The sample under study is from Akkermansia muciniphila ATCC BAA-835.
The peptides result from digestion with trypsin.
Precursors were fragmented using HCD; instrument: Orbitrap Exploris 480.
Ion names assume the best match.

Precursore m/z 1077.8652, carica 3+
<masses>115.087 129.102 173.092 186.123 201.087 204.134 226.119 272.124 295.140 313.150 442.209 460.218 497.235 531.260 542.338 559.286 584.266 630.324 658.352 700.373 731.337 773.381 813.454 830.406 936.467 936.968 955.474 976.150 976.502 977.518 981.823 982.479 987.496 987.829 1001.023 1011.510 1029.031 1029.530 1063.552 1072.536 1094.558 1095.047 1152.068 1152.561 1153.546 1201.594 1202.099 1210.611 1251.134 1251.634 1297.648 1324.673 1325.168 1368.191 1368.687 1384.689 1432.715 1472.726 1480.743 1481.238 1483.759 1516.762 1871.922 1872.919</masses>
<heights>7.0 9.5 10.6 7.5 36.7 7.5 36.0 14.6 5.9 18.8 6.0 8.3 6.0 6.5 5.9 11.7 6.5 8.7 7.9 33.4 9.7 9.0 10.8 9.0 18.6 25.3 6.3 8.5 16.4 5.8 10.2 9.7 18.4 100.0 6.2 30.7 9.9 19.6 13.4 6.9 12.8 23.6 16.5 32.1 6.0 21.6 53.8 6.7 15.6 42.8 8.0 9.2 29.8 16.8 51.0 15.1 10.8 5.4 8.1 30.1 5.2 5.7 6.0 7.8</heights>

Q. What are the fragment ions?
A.
* 129.102 = y(1)-H2O+
* 173.092 = a(2)+
* 186.123 = y(2)-H2O+
* 201.087 = b(2)+
* 204.134 = y(2)+
* 272.124 = b(3)+
* 295.140 = internal PQS-H2O
* 313.150 = internal PQS
* 460.218 = internal PQSF
* 497.235 = b(5)+
* 559.286 = internal PQSFV
* 584.266 = b(6)+
* 658.352 = internal PQSFVV
* 700.373 = y(6)+
* 731.337 = b(7)+
* 813.454 = y(7)+
* 830.406 = b(8)+
* 936.467 = y(16)++
* 936.968 = y(16)++ isotope
* 976.502 = y(8)+
* 987.496 = y(26)+++
* 1029.031 = y(18)++
* 1029.530 = y(18)++ isotope
* 1063.552 = y(9)+
* 1094.558 = y(19)++
* 1152.068 = y(20)++
* 1152.561 = y(20)++ isotope
* 1201.594 = y(21)++
* 1202.099 = y(21)++ isotope
* 1210.611 = y(10)+
* 1251.134 = y(22)++
* 1251.634 = y(22)++ isotope
* 1297.648 = y(11)+
* 1324.673 = y(23)++
* 1368.191 = y(24)++
* 1368.687 = y(24)++ isotope
* 1384.689 = y(12)+
* 1480.743 = y(26)++
* 1483.759 = y(13)+
* 1871.922 = y(16)+
* 1872.919 = y(16)+ isotope

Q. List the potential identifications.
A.
1. AEAPQSFVVDMGKPYQVSSFSYLPRQDGK, very high, 99%